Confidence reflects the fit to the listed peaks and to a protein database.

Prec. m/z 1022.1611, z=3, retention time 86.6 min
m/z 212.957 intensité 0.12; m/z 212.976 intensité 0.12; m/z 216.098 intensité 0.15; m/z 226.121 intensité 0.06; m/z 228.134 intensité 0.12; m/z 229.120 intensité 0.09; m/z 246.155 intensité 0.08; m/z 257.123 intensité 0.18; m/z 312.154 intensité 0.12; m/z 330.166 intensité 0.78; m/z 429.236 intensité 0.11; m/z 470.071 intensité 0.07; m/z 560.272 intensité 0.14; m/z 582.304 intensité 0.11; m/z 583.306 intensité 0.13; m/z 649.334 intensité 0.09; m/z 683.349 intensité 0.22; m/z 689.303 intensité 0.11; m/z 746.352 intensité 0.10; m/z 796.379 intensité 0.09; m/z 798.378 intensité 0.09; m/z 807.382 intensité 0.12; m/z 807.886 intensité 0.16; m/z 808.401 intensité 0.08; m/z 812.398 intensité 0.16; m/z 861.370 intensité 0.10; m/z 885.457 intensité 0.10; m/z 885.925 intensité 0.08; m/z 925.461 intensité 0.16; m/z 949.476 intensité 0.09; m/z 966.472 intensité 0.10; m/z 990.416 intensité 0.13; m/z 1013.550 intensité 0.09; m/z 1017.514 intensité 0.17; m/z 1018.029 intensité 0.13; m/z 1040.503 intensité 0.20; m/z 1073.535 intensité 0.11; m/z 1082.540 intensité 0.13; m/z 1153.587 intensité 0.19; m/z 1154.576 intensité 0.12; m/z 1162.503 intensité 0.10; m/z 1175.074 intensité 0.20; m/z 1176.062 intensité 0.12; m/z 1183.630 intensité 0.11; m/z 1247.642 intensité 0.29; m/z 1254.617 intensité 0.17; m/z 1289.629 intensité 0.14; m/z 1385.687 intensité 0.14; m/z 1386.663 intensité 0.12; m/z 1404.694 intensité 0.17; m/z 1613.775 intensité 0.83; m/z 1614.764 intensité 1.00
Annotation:
ion	m/z
b3	257.123
y5	649.334
y6	796.379
y8	966.472
y19++	1018.029
y20-H2O++	1073.535
y20++	1082.540
y11	1247.642
y23++	1289.629
y25++	1404.694
Likeliest peptide: NAATEDLWESLEN(+0.98)ASGKPIAAVM(+15.99)NTWTK (uncertain, 60%) / NAATEDLWESLENASGKPIAAVM(+15.99)NTWTK picked at isotope +1 (outside chance, 20%)
The extra dalton could be deamidation or an isotope peak.
Observed mass: 3063.461 Da

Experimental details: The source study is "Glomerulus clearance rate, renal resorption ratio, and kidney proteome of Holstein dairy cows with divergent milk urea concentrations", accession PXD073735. The sample under study is from Bos taurus. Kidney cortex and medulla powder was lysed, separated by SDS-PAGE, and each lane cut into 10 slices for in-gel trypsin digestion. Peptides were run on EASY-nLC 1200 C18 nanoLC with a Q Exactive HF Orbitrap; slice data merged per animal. Recorded for this sample: strain: German Holstein; material: kidney cortex and medulla; medium: total mixed ration, 15% crude protein. Protein cleavage by trypsin. Instrument: Q Exactive HF.